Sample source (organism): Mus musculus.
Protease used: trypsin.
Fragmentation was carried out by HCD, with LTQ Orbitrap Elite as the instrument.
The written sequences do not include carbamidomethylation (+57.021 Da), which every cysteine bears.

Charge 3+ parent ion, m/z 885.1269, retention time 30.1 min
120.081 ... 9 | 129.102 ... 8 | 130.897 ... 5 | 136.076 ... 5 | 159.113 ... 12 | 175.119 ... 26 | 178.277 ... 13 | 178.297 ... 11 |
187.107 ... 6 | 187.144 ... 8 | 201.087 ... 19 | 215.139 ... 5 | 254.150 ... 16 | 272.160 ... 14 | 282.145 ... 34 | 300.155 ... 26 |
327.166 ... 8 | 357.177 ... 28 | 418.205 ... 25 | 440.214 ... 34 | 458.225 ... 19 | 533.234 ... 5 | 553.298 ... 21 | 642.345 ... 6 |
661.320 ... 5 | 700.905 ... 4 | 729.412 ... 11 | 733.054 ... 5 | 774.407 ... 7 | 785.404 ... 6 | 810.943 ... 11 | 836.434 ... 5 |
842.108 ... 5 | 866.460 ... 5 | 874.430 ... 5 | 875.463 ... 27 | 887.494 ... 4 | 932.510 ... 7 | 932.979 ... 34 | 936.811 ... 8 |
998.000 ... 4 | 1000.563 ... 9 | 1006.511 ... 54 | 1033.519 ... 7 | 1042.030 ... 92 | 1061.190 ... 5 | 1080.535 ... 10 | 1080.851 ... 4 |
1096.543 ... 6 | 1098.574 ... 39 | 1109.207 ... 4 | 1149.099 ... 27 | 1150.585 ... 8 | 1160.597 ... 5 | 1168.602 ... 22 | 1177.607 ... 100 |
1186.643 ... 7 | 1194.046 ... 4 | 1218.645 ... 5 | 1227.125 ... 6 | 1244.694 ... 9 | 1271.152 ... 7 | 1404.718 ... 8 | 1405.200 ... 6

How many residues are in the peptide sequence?
Residue count: 23.

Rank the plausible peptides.
- (ac)-ASVGTLAFDEYGRPFLIIKDQDR: 0.99

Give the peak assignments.
* 120.08 = imm. F
* 136.08 = imm. Y
* 159.11 = int SV-CO
* 175.12 = y1
* 187.11 = int SV
* 187.14 = int TL-CO
* 201.09 = b2
* 215.14 = int TL
* 272.16 = a3
* 282.15 = b3-H2O
* 300.16 = b3
* 357.18 = b4
* 418.21 = y3
* 440.21 = b5-H2O
* 458.23 = b5
* 533.23 = y4
* 553.30 = b6-H2O
* 642.35 = b7
* 661.32 = y5
* 700.91 = y11(2+)
* 729.41 = y12(2+)
* 774.41 = y6
* 785.40 = y20(3+)
* 810.94 = y13(2+)
* 866.46 = y14-H2O(2+)
* 875.46 = y14(2+)
* 887.49 = y7
* 932.98 = y15(2+)
* 998.00 = y16-NH3(2+)
* 1000.56 = y8
* 1006.51 = y16(2+)
* 1033.52 = y17-NH3(2+)
* 1042.03 = y17(2+)
* 1098.57 = y18(2+)
* 1149.10 = y19(2+)
* 1168.60 = y20-H2O(2+)
* 1177.61 = y20(2+)
* 1218.65 = y21-NH3(2+)
* 1227.13 = y21(2+)
* 1244.69 = y10